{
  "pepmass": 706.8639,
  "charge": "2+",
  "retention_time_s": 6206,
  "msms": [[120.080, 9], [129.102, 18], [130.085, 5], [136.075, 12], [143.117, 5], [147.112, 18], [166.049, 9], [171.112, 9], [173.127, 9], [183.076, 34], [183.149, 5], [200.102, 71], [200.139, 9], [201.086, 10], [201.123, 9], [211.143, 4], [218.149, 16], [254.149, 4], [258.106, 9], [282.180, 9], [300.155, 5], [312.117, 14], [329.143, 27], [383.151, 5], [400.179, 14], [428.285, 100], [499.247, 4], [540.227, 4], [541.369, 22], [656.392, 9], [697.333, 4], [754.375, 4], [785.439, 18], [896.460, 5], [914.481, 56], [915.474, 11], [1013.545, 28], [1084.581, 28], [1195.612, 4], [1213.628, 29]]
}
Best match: AQEAVEEDIPIAK
Conf.: very strong, 99%
Close rivals: none in contention
Modifications: none | Elemental formula: C61H101N15O23 | Mass error: -4.4 ppm | Matched intensity: 90% | Protein match: Large ribosomal subunit protein bL12m (MRPL12, P52815) | Residues: 113-125 | Protein's organism: Homo sapiens | Order not shown by the fragments: A1-Q2, P10-I11
Ion assignments: 147.112 is y1 +K, 218.149 is y2 +A, 428.285 is y4 +PI, 541.369 is y5 +I, 656.392 is y6 +D, 785.439 is y7 +E, 914.481 is y8 +E, 1013.545 is y9 +V, 1084.581 is y10 +A, 1213.628 is y11 +E, 200.102 is b2 +AQ, 329.143 is b3 +E, 400.179 is b4 +A, 499.247 is b5 +V, 129.102 is y1-H2O, 130.085 is y1-NH3, 200.139 is y2-H2O, 201.123 is y2-NH3, 896.460 is y8-H2O, 1195.612 is y11-H2O, 183.076 is b2-NH3, 312.117 is b3-NH3, 383.151 is b4-NH3, 143.117 is int(AV-CO), 171.112 is int(AV), 183.149 is int(IP-CO), 201.086 is int(EA), 211.143 is int(IP), 258.106 is int(QE), 282.180 is int(PIA), 300.155 is int(EAV)

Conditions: Species: Homo sapiens. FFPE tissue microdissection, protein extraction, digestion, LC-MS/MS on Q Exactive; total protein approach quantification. Sample details: material: colorectal tissue, microdissected cells (FFPE); clinical group: normal mucosa. The technique used to fragment the peptides was HCD.